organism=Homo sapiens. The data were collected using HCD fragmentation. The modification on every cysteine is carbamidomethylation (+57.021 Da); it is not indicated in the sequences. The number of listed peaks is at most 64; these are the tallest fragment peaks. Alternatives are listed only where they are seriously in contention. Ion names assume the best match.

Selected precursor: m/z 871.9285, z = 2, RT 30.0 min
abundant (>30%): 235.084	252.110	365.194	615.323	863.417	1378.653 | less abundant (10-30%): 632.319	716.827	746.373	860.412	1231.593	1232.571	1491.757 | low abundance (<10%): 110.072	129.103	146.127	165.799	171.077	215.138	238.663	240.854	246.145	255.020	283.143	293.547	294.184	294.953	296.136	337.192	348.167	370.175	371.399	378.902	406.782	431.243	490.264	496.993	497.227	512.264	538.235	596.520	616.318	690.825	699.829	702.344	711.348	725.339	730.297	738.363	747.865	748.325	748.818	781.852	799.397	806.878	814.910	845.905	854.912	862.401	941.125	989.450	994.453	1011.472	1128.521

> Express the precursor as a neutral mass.
With 1.00728 as the proton mass, (m/z − 1.00728) × 2 = 1741.842 Da.

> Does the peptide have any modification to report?
None.

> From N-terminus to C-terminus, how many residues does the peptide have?
A total of 14 residues.

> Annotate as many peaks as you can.
294.184 y2 +FK, 431.243 y3 +H, 615.323 y5 +PS, 746.373 y6 +M, 860.412 y7 +N, 989.450 y8 +E, 1231.593 y10 +NK, 1378.653 y11 +F, 1491.757 y12 +L, 814.910 y13++ +H, 252.110 b2 +NH, 365.194 b3 +L, 512.264 b4 +F, 1128.521 b9, 725.339 b12++ +PSH, 129.103 y1-H2O, 235.084 b2-NH3, 348.167 b3-NH3, 716.827 b12-NH3++, 337.192 a3, 863.417 prec-NH3++, 110.072 immonium H

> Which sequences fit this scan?
NHLFNKENMPSHFK (confidence 99%)

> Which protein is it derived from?
Phosphatidylinositol 5-phosphate 4-kinase type-2 alpha (PIP4K2A, P48426), residues 76 to 89.